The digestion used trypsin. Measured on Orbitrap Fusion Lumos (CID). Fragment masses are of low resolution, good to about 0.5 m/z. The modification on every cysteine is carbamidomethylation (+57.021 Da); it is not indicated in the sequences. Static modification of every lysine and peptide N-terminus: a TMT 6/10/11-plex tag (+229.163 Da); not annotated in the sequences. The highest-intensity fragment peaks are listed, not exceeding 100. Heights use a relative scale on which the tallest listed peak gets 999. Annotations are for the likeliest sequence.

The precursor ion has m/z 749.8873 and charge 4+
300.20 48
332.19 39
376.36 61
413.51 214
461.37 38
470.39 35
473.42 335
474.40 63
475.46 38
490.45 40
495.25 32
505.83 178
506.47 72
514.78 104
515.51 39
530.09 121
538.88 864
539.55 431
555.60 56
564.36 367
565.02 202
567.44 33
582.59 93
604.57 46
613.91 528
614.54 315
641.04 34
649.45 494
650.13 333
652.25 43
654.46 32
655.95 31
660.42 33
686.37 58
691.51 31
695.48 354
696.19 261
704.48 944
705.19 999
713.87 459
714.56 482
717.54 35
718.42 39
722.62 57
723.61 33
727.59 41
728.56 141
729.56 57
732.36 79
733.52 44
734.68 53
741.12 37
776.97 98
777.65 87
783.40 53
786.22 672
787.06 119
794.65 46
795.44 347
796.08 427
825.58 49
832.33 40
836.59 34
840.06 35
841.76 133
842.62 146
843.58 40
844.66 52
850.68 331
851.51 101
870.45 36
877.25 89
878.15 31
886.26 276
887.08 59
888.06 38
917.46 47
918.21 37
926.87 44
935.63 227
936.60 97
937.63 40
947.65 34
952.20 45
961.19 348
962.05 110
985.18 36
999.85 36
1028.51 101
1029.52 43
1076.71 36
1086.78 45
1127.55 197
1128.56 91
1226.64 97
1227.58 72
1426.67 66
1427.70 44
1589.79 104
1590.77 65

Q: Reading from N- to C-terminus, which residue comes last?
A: Lysine, symbol K.

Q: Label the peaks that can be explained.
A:
y2 473.42
y5 728.56
y6 825.58
y6^2 413.51
y9 1076.71
y9^2 538.88
y10^2 582.59
y12^2 704.48
y13^2 786.22
y14^2 850.68
y15^2 886.26
y16^2 935.63
y17^2 985.18
b3 567.44
b4 654.46
b5 783.40
b6 870.45
b8 1028.51
b8^2 514.78
b9 1127.55
b9^2 564.36
b10 1226.64
b10^2 613.91
b11^2 649.45
b12 1426.67
b12^2 713.87
b13 1589.79
b13^2 795.44
b15^2 917.46
b16^2 961.19
y13-H2O^2 776.97
y15-H2O^2 877.25
y14-H2O^2 or y14-NH3^2 841.76
y2+i 474.40
y5+i 729.56
b8+i 1029.52
b9+i 1128.56
b10+i 1227.58
b12+i 1427.70
b13+i 1590.77

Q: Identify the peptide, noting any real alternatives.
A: SSYSESSAVVAEYPFSPPGPPGTPK
Probability: 99%

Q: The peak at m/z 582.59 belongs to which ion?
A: m/z 582.59 is due to y10^2, that is, the last 10 residues (SPPGPPGTPK), charge 2+.

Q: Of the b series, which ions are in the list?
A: b3, b4, b5, b6, b8, b9, b10, b11, b12, b13, b15 and b16.

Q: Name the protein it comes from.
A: Titin (Ttn, A2ASS6), residues 27359 to 27383.

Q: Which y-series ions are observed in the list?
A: y2, y5, y6, y9, y10, y12, y13, y14, y15, y16 and y17.